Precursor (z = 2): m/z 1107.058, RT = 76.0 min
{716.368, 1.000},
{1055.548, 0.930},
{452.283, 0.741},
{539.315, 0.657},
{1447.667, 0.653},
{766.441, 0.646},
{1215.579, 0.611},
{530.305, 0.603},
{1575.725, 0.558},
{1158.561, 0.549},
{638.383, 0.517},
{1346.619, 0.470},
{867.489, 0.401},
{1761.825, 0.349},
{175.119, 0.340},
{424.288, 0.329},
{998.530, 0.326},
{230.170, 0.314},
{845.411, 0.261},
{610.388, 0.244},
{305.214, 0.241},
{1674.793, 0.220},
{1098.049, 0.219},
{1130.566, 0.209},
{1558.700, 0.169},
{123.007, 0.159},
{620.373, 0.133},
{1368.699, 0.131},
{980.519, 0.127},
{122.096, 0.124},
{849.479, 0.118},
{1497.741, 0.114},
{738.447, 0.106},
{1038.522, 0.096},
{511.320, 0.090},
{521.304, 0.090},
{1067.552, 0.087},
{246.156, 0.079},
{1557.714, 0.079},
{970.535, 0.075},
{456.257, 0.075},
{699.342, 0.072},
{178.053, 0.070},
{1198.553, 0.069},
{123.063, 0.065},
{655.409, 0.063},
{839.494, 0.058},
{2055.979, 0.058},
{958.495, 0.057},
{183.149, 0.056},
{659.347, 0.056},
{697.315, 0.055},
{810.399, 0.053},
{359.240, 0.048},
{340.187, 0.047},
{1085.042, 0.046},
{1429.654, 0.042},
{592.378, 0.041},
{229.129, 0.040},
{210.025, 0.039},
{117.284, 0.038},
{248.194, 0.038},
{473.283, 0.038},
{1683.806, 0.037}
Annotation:
  175.12 y1 +R
  246.16 y2 +A
  359.24 y3 +I
  473.28 y4 +N
  530.31 y5 +G
  659.35 y6 +E
  716.37 y7 +G
  845.41 y8 +E
  958.50 y9 +I
  1055.55 y10 +P
  1215.58 y11 +C(cam)
  1346.62 y12 +M
  1447.67 y13 +T
  1575.73 y14 +Q
  1674.79 y15 +V
  1761.83 y16 +S
  452.28 b1 +(tmtpro)-F
  539.32 b2 +S
  638.38 b3 +V
  766.44 b4 +Q
  867.49 b5 +T
  998.53 b6 +M
  1158.56 b7 +C(cam)
  1368.70 b9 +PI
  1497.74 b10 +E
  1683.81 b12 +GE
  229.13 y2-NH3
  456.26 y4-NH3
  699.34 y7-NH3
  1038.52 y10-NH3
  1198.55 y11-NH3
  1429.65 y13-H2O
  1557.71 y14-H2O
  1558.70 y14-NH3
  521.30 b2-H2O
  620.37 b3-H2O
  849.48 b5-H2O
  980.52 b6-H2O
  424.29 a1
  511.32 a2
  610.39 a3
  738.45 a4
  839.49 a5
  970.54 a6
  1130.57 a7
  1098.05 prec-H2O++
  340.19 PIE internal
  305.21 whole tag
Top candidate: (tmtpro)-FSVQTMC(cam)PIEGEGNIAR [0.99]
Molecular formula: C88[13C]7H154N24[15N]2O30S2 | Bonds covered: 16 of 16 | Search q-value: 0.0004 | Species: Mus musculus | Measured neutral mass: 2212.101 Da | Residues whose order the peaks leave open: none

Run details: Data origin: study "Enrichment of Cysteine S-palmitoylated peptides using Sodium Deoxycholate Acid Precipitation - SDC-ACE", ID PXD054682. Species in the dataset: Acyrthosiphon pisum and Mus musculus. The sample: material: tissue membrane protein fraction (pooled TMT mix of six tissues); tmt channels: kidney, heart, brain, liver, brown adipose tissue, white adipose tissue (2 replicates each), tissue mixture; extract: SDC-ACE enriched de-palmitoylated peptides; method: TMTpro labelling, high pH RP fractionation, Orbitrap Exploris 480, HCD; fraction: high pH fraction 04. The proteins were cleaved with trypsin. Dissociation method: HCD.